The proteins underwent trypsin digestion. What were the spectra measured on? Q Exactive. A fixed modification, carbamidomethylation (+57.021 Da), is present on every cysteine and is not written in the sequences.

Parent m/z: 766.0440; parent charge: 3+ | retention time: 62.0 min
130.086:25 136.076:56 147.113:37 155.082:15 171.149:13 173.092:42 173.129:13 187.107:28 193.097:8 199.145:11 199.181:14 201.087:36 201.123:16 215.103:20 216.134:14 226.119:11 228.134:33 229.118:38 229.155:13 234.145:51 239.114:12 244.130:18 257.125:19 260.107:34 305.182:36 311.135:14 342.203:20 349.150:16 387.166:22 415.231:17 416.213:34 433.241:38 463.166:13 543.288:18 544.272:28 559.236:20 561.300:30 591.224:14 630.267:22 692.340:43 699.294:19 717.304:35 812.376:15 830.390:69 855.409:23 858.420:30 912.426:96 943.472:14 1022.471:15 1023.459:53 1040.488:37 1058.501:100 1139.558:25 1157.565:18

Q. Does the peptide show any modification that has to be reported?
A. Negative.

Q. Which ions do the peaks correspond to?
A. 147.113 is y1 | 234.145 is y2 | 305.182 is y3 | 433.241 is y4 | 561.300 is y5 | 692.340 is y6 | 855.409 is y7 | 912.426 is y8 | 1040.488 is y9 | 1139.558 is y10 | 201.087 is b2 | 559.236 is b5 | 630.267 is b6 | 717.304 is b7 | 830.390 is b8 | 943.472 is b9 | 1058.501 is b10 | 1157.565 is b11 | 130.086 is y1-NH3 | 216.134 is y2-H2O | 415.231 is y4-H2O | 416.213 is y4-NH3 | 543.288 is y5-H2O | 544.272 is y5-NH3 | 1022.471 is y9-H2O | 1023.459 is y9-NH3 | 699.294 is b7-H2O | 812.376 is b8-H2O | 173.092 is a2 | 171.149 is int VV-CO | 173.129 is int SL-CO | 187.107 is int DV-CO | 199.145 is int VV | 201.123 is int SL | 215.103 is int DV | 228.134 is int VQ | 229.118 is int LD | 244.130 is int DK | 257.125 is int QQ | 260.107 is int MQ | 342.203 is int LLD | 349.150 is int QGY | 136.076 is Imm-Y

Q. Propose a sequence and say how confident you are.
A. AEDKDASLLDVVQGYMQQASK (confidence 99%)

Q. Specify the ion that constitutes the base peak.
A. m/z 1058.501 is identified as b10, representing the first 10 residues (AEDKDASLLD), charge 1+.

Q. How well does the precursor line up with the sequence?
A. Using the theoretical m/z of 766.0424, one obtains an error of +2.1 ppm.

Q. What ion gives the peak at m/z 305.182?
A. The ion y3 accounts for m/z 305.182: the last 3 residues (ASK), charge 1+.